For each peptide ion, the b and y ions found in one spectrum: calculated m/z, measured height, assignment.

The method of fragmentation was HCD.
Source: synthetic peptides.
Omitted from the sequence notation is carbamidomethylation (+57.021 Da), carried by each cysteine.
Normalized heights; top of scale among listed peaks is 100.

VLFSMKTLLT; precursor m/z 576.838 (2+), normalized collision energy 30
120.066   44% = y_1
213.160   100% = b_2
233.150   14% = y_2
360.228   5% = b_3
397.228   3% = y_7(2+)
447.281   4% = y_4
575.376   8% = y_5
706.417   15% = y_6
793.449   37% = y_7
807.443   14% = b_7
920.527   21% = b_8
940.517   56% = y_8
1033.611   8% = b_9
1053.601   7% = y_9

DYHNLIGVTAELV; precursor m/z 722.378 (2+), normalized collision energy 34
118.086   24% = y_1
231.170   100% = y_2
360.213   8% = y_3
378.687   1% = b_6(2+)
407.198   4% = b_7(2+)
416.156   22% = b_3
431.250   2% = y_4
456.732   15% = b_8(2+)
507.256   42% = b_9(2+)
530.199   48% = b_4
532.298   5% = y_5
542.775   14% = b_10(2+)
607.296   5% = b_11(2+)
643.283   91% = b_5
663.838   1% = b_12(2+)
756.367   91% = b_6
813.389   57% = b_7
912.457   79% = b_8
1013.505   20% = b_9
1084.542   14% = b_10
1213.585   53% = b_11
1326.669   2% = b_12

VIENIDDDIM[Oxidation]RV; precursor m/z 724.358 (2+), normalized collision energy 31
213.160   79% = b_2
274.187   16% = y_2
342.202   14% = b_3
421.223   11% = y_3
456.245   19% = b_4
534.307   20% = y_4
569.329   5% = b_5
649.334   21% = y_5
764.361   31% = y_6
879.388   100% = y_7
992.472   22% = y_8
1106.515   47% = y_9
1235.557   54% = y_10

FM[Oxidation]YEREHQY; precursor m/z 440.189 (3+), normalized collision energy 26
182.081   23% = y_1
295.111   9% = b_2
310.140   11% = y_2
366.675   7% = y_5(2+)
431.196   13% = y_6(2+)
505.213   32% = b_7(2+)
512.728   100% = y_7(2+)
569.243   19% = b_8(2+)
586.245   86% = y_8(2+)
732.342   3% = y_5
743.318   1% = b_5
861.385   4% = y_6
872.361   6% = b_6
1009.420   6% = b_7

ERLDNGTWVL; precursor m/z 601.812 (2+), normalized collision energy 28
132.102   8% = y_1
231.170   16% = y_2
286.151   4% = b_2
393.691   3% = b_7(2+)
417.250   1% = y_3
486.730   4% = b_8(2+)
514.262   6% = b_4
628.305   1% = b_5
685.326   4% = b_6
786.374   48% = b_7
972.453   100% = b_8
1071.522   17% = b_9

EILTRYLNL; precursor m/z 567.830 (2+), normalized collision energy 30
132.102   18% = y_1
243.134   31% = b_2
246.145   31% = y_2
356.218   3% = b_3
359.229   2% = y_3
446.766   3% = y_7(2+)
613.367   6% = b_5
678.393   13% = y_5
776.430   8% = b_6
779.441   53% = y_6
889.514   25% = b_7
892.525   100% = y_7
1003.557   11% = b_8

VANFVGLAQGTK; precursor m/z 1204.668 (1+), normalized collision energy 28
248.160   2% = y_2
285.156   13% = b_3
305.182   6% = y_3
432.224   26% = b_4
433.241   40% = y_4
504.278   73% = y_5
531.293   18% = b_5
588.314   10% = b_6
617.362   21% = y_6
674.383   100% = y_7
701.398   13% = b_7
772.435   18% = b_8
773.452   25% = y_8
900.494   13% = b_9
920.520   18% = y_9
957.515   9% = b_10
1034.563   20% = y_10
1058.563   7% = b_11
1105.600   5% = y_11